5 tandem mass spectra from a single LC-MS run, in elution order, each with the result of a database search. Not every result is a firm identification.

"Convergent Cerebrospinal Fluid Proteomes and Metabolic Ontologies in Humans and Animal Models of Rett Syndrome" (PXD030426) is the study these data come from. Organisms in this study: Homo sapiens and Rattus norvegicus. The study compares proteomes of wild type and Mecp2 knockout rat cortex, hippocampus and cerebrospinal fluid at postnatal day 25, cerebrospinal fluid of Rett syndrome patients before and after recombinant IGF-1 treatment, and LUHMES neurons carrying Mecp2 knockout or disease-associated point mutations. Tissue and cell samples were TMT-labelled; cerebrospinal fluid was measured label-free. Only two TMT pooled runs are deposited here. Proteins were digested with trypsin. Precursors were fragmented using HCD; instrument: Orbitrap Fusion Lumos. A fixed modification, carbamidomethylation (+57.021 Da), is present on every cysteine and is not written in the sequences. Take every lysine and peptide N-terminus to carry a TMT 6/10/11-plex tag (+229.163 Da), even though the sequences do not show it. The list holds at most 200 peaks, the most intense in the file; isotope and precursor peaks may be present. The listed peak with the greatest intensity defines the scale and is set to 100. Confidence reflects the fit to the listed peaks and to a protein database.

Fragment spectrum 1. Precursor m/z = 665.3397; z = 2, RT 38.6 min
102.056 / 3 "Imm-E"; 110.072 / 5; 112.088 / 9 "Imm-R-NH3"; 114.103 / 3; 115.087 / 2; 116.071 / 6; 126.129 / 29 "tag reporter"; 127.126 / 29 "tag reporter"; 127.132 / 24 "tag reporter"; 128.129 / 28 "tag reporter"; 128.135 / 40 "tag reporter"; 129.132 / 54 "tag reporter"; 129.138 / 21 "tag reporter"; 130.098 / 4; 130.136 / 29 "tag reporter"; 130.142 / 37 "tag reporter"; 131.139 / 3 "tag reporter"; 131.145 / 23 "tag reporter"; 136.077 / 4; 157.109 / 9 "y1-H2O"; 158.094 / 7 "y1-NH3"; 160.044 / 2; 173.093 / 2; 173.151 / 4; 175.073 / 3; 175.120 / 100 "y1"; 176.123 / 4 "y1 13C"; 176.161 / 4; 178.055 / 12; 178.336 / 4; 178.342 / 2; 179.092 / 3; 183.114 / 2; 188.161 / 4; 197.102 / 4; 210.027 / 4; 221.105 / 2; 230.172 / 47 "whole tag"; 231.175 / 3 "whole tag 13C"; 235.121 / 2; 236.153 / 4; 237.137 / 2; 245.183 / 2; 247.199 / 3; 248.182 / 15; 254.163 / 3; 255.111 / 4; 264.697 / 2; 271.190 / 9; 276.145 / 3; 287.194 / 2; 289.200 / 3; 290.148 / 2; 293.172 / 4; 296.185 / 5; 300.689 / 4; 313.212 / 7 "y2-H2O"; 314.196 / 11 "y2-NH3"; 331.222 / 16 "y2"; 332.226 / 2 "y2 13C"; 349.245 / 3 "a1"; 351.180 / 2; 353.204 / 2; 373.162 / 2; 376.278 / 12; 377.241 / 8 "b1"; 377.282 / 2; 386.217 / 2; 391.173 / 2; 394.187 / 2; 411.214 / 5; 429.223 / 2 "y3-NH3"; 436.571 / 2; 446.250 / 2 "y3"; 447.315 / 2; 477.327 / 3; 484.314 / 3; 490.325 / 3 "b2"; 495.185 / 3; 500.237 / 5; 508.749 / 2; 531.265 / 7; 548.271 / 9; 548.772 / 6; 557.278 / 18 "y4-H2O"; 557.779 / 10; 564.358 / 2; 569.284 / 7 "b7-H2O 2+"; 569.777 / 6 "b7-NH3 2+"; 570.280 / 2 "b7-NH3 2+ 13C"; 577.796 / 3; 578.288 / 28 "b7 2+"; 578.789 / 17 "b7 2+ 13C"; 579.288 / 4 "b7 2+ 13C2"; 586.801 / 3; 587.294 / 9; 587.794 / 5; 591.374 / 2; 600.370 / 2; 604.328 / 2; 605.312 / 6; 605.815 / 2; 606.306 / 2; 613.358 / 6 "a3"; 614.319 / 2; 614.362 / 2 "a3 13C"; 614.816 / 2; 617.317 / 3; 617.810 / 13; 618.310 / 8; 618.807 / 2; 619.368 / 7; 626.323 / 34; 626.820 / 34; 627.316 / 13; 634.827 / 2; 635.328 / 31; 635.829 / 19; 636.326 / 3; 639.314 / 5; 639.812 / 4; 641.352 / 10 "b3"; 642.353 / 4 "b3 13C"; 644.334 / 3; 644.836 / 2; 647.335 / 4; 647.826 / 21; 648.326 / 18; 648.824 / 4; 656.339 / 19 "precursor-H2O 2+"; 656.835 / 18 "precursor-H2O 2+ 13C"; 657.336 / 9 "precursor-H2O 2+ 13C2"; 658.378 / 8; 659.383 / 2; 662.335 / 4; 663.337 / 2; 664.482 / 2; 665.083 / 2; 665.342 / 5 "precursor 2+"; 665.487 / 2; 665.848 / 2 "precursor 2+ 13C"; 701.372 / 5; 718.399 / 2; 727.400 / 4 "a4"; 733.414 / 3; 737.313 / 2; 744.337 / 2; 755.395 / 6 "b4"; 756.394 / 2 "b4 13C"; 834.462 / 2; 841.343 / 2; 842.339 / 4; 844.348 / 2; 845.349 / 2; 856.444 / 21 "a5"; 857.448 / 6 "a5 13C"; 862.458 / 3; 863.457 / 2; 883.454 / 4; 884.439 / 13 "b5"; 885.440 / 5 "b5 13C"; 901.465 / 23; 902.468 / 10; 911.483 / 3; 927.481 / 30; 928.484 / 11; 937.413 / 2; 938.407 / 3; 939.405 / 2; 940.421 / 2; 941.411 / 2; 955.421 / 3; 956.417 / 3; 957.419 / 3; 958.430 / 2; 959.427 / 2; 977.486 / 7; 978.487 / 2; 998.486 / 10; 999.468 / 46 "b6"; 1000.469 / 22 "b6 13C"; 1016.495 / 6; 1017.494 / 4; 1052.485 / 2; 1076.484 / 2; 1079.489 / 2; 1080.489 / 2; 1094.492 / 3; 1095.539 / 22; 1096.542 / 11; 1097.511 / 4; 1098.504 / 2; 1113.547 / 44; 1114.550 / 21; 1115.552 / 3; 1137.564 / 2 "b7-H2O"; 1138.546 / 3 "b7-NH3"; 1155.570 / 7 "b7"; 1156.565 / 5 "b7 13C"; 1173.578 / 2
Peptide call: FLENEDRR with a sodium ion in place of a proton (+21.982 Da) (unlocalised)
Probability: 90%
Alternatives: none found

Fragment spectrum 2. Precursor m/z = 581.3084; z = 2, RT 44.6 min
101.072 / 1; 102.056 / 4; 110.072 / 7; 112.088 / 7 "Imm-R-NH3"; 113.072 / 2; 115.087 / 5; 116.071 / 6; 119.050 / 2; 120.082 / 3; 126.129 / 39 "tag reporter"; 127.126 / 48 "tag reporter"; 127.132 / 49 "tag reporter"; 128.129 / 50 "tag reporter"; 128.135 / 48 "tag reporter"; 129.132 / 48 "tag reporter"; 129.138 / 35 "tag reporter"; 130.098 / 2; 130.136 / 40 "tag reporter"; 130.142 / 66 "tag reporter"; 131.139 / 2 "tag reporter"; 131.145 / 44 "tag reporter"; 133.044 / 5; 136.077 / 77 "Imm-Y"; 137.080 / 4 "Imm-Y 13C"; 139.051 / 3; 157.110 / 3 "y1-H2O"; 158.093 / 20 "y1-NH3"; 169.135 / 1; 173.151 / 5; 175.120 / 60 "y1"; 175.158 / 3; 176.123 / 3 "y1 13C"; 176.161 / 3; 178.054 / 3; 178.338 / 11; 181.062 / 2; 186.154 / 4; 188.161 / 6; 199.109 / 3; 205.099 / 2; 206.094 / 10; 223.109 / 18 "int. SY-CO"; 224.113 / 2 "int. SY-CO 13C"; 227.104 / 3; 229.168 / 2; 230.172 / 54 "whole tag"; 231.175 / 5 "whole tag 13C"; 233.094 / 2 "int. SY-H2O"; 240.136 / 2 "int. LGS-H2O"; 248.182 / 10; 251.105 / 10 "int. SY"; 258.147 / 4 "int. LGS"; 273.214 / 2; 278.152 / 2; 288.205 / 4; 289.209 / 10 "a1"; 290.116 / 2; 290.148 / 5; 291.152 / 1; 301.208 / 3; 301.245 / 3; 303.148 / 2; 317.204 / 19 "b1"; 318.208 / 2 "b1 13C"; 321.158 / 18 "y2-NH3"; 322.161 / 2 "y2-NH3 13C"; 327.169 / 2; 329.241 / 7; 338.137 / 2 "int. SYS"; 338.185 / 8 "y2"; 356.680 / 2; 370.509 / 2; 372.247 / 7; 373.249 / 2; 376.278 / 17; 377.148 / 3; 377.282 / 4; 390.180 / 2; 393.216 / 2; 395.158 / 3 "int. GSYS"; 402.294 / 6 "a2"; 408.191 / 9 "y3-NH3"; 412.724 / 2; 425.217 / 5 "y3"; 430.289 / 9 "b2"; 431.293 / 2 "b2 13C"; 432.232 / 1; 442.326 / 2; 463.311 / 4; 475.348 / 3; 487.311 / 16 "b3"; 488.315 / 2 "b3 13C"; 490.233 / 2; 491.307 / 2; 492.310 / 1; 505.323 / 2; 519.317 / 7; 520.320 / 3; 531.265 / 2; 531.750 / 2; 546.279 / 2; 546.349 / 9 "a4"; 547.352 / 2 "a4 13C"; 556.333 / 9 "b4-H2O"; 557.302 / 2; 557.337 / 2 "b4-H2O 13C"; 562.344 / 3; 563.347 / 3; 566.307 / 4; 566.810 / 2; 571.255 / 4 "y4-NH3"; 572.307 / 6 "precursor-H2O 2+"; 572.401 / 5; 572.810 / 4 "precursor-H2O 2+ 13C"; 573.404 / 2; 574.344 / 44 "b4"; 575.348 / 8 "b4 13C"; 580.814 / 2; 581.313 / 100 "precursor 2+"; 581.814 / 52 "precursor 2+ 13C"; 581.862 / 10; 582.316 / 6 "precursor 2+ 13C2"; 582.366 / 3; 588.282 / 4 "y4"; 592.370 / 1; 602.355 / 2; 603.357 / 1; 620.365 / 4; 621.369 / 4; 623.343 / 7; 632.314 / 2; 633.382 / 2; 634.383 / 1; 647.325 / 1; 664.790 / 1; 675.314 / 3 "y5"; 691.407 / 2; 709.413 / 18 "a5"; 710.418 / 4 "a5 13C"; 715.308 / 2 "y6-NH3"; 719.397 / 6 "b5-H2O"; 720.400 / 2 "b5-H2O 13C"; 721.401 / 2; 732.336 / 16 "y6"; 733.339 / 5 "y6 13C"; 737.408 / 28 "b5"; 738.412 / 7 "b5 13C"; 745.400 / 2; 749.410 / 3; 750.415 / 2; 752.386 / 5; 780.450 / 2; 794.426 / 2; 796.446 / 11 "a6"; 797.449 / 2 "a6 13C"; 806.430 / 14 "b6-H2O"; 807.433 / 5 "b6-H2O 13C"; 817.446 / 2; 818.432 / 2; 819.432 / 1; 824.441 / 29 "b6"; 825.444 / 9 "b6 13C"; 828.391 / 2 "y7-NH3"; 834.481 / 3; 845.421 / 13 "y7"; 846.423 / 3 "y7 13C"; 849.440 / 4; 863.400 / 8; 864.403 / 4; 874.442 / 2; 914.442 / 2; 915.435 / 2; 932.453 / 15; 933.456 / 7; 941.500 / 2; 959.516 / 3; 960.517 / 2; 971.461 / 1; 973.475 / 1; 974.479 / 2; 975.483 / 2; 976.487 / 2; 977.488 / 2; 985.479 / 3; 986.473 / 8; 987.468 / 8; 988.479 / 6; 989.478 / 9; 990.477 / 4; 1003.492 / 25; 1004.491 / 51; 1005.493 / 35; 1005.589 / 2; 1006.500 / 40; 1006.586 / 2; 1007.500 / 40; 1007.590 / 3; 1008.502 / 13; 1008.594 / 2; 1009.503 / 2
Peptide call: SLGSYSYR
Probability: 99%
Alternatives: none found

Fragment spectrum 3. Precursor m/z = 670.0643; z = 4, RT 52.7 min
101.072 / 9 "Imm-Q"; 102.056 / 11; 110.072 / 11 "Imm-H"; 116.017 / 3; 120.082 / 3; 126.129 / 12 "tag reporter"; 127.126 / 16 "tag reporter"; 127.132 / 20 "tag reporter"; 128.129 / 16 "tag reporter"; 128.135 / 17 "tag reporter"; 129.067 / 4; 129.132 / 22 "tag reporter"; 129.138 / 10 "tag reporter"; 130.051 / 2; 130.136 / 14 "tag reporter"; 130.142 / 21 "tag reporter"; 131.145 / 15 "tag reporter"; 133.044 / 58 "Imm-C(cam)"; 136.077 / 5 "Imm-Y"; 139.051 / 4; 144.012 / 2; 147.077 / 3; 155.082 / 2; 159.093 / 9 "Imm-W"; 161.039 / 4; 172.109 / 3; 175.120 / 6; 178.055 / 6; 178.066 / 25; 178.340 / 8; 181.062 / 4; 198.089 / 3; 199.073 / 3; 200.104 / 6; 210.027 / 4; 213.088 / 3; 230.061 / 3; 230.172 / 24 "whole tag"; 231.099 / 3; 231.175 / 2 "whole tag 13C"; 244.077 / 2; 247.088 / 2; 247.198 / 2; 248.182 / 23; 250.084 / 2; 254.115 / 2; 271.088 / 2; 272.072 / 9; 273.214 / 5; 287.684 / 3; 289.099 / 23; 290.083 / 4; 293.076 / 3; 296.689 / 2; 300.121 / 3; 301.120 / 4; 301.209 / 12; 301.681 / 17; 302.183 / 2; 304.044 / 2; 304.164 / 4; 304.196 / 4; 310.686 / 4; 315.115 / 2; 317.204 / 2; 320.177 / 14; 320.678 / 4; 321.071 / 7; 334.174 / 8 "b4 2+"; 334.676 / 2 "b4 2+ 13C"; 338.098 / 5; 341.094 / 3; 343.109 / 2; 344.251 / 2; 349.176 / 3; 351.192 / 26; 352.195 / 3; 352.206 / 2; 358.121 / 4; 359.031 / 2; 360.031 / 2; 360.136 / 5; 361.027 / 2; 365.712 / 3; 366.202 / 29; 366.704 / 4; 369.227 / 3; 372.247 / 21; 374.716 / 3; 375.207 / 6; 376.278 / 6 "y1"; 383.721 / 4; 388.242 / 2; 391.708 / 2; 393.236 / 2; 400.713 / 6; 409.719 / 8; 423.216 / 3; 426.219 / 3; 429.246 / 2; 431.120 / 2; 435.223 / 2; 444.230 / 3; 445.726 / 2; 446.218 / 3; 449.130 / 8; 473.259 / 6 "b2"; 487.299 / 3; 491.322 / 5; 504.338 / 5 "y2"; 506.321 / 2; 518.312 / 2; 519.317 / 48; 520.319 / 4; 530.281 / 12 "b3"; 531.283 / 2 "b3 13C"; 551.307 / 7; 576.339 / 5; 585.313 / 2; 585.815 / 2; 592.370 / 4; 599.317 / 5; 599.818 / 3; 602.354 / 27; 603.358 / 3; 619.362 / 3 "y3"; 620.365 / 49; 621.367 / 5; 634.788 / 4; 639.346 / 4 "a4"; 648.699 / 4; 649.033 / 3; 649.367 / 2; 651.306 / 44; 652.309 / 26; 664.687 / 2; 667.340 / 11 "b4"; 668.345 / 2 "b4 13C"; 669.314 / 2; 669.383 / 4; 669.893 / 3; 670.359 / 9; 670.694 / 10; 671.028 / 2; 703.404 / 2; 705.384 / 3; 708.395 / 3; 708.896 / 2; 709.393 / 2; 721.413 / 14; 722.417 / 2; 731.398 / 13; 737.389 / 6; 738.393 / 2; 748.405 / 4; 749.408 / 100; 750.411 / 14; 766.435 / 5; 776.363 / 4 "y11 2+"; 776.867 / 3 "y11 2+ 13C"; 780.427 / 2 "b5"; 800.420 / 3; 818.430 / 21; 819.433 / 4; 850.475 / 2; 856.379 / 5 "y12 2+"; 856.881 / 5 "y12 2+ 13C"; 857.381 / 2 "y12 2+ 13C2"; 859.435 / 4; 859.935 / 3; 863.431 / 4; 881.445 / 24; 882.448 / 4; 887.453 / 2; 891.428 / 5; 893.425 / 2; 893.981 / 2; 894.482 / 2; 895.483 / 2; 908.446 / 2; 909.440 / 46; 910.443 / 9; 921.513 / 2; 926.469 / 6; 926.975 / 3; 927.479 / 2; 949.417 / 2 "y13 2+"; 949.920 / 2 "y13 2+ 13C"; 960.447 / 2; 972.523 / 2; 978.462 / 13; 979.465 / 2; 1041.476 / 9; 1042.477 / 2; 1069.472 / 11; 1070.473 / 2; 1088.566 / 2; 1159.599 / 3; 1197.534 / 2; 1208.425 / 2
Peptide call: QDGHLWCSTTSNYEQDQK with a sodium ion in place of a proton (+21.982 Da); the site is not settled
Probability: 40%
Alternatives: none found

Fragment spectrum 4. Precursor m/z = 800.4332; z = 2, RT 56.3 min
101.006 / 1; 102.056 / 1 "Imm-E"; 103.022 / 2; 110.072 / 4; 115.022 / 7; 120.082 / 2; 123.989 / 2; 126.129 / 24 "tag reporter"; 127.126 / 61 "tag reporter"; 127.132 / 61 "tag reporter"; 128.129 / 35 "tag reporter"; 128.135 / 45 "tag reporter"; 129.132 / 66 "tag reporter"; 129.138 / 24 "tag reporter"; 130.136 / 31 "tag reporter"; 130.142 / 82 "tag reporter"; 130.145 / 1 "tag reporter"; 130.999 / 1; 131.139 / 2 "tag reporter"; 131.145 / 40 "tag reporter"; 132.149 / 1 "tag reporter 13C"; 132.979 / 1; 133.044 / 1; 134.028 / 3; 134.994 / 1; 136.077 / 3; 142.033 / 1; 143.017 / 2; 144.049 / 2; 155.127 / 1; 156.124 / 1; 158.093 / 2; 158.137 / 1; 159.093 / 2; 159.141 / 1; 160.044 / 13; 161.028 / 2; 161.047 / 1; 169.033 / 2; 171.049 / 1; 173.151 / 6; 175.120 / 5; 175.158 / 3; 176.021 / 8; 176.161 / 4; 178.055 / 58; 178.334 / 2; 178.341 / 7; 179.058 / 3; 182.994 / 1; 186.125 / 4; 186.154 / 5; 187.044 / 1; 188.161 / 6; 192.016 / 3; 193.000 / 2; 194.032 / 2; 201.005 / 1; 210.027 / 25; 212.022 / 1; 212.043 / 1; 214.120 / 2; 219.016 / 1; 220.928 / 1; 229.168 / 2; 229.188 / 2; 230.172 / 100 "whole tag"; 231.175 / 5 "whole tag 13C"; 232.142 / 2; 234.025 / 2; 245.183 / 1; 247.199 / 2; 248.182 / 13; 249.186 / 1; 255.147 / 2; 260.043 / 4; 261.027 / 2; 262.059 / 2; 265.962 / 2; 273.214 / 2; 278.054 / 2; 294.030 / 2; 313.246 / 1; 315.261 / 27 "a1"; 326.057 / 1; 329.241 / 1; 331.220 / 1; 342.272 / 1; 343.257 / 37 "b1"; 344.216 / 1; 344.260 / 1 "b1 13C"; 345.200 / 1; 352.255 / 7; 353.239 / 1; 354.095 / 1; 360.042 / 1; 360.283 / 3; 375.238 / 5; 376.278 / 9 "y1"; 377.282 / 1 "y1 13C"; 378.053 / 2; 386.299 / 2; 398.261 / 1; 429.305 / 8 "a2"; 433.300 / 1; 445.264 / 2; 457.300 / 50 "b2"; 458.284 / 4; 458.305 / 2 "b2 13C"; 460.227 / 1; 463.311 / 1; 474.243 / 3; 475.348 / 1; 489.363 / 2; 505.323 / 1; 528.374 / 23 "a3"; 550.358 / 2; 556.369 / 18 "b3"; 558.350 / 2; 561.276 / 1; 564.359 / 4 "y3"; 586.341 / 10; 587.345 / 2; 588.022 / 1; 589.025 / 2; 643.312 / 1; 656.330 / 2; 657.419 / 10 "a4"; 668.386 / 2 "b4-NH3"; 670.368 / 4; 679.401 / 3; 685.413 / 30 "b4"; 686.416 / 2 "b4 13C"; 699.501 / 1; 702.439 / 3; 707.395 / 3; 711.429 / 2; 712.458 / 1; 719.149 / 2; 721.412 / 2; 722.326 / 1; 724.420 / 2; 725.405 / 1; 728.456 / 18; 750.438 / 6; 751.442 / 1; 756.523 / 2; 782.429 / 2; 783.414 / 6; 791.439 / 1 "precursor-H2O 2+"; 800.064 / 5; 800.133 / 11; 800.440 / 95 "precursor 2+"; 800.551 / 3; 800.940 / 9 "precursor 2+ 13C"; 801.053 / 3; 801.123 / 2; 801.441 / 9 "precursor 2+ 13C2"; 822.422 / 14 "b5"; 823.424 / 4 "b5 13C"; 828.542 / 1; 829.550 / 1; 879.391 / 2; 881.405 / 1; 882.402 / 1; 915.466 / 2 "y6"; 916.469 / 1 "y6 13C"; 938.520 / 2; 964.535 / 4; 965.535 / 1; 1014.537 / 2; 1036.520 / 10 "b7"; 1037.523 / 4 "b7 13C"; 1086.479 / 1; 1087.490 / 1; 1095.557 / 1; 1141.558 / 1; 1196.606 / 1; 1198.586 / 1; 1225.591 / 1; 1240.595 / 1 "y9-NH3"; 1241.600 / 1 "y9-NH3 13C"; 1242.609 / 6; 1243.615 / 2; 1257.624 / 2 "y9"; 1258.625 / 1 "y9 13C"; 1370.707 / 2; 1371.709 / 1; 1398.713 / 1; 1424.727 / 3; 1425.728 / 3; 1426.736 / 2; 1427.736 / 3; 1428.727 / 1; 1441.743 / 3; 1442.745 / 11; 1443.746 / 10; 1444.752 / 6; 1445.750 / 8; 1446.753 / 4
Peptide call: LNVEDVDSTK and a sodium ion in place of a proton (+21.982 Da), position not fixed by the fragments
Probability: 90%
Alternatives: none found

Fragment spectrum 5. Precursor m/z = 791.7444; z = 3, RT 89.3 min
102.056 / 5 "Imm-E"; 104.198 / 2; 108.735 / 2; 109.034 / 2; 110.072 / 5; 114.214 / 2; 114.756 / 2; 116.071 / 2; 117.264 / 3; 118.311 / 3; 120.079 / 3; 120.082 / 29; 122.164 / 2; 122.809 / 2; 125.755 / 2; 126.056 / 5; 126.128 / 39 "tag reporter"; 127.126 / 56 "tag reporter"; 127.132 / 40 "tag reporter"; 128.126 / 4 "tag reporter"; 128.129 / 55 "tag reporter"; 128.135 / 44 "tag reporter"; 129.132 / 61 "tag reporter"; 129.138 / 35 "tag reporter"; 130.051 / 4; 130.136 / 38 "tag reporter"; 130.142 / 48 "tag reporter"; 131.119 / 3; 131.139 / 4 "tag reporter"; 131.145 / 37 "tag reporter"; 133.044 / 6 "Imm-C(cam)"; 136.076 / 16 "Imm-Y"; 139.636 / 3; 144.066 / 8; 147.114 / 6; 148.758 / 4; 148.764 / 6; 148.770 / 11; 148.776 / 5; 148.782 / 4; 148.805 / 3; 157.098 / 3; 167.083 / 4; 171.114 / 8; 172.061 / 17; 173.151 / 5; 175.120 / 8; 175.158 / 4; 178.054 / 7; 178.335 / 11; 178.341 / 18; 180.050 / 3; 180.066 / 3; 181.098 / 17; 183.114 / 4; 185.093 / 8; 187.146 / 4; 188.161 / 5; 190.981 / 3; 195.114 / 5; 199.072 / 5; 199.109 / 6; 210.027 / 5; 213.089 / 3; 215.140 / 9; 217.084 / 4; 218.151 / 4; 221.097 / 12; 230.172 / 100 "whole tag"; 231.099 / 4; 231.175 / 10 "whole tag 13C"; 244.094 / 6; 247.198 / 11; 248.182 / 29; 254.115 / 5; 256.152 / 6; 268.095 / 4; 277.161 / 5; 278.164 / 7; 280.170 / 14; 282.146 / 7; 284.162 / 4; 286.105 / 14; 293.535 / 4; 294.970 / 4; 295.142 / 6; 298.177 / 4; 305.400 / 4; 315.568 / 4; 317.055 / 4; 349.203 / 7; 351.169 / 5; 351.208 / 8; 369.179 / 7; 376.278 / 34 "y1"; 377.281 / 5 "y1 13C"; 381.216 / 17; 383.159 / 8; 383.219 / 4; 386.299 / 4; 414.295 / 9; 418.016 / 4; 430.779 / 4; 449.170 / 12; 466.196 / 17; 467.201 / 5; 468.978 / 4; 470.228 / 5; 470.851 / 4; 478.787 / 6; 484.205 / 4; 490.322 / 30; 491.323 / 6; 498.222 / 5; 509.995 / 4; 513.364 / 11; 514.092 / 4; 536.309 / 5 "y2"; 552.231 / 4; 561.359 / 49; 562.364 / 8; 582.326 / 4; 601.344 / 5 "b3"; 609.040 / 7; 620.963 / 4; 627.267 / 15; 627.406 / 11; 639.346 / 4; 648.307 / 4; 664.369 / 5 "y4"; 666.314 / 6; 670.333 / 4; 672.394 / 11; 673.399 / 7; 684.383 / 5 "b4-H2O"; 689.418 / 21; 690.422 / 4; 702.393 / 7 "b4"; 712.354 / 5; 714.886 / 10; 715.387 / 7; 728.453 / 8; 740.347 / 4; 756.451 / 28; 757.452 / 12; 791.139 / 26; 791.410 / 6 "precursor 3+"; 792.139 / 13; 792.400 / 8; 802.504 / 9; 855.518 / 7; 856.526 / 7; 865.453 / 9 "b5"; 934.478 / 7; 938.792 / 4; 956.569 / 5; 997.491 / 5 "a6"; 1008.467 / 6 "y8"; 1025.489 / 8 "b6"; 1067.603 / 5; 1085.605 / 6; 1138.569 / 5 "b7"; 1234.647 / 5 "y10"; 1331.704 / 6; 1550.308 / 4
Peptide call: EIETYCLLIGGDDGACK with an M+1 precursor
Probability: 80%
Alternatives: none found